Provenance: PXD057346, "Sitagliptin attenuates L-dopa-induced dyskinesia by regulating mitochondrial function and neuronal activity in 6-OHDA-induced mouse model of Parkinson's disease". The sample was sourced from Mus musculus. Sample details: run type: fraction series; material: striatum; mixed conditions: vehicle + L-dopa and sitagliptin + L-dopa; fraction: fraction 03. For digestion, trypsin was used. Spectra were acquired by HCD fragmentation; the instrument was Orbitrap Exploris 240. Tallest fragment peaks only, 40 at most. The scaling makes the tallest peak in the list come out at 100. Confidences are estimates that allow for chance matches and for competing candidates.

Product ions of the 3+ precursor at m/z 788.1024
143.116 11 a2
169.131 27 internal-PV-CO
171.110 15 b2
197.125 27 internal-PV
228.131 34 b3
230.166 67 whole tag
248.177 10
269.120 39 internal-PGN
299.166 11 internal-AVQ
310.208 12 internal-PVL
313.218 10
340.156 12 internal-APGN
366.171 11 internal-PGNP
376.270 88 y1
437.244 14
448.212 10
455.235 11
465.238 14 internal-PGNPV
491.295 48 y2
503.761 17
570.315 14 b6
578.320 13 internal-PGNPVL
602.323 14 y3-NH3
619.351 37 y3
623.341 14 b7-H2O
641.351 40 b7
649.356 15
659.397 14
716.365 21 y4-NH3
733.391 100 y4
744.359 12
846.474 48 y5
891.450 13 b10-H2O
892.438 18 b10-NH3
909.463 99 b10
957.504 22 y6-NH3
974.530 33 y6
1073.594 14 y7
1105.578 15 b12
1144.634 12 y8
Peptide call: LGGLTQAPGNPVLAVQINQDK(tmt)
Certainty: 0.99
Calculated monoisotopic mass: 2361.3219 Da; Share of listed intensity explained: 89%; Protein match: Splicing factor U2AF 65 kDa subunit (U2af2, P26369); Location: 175-195; Measured neutral mass: 2361.285 Da